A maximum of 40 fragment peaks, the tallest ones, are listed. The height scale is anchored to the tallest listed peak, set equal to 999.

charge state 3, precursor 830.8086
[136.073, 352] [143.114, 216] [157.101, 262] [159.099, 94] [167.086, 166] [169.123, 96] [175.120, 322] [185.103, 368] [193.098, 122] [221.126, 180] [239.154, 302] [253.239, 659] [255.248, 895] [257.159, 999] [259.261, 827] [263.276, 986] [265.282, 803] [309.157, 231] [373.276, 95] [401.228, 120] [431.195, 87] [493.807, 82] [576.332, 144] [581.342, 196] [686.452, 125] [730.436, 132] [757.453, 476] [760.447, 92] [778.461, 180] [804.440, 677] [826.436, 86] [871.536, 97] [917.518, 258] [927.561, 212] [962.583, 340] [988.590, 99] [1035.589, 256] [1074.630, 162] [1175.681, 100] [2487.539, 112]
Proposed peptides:
* (+304.21)-DGVLDILGDLTFGIPSVIVSR (probable)
PTMs: a TMTpro tag on the N-terminus
Precursor error: -1.0 ppm
Intensity explained: 20%
Bond coverage: 8 of 20
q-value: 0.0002
Ions assigned: {"175.120": "y1", "576.332": "b3", "757.453": "y7", "804.440": "b5", "917.518": "b6", "927.561": "y9", "1074.630": "y10", "1175.681": "y11"}

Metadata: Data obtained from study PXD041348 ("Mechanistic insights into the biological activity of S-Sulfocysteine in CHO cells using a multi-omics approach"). The analysed material came from Cricetulus griseus. Recorded for this sample: run type: fraction series; strain: CHO-K1 GS; material: cells; extract: tryptic peptides, high pH reversed-phase fraction; fraction: fraction 4. The protein sample was treated with trypsin for digestion. Spectra from timsTOF Pro.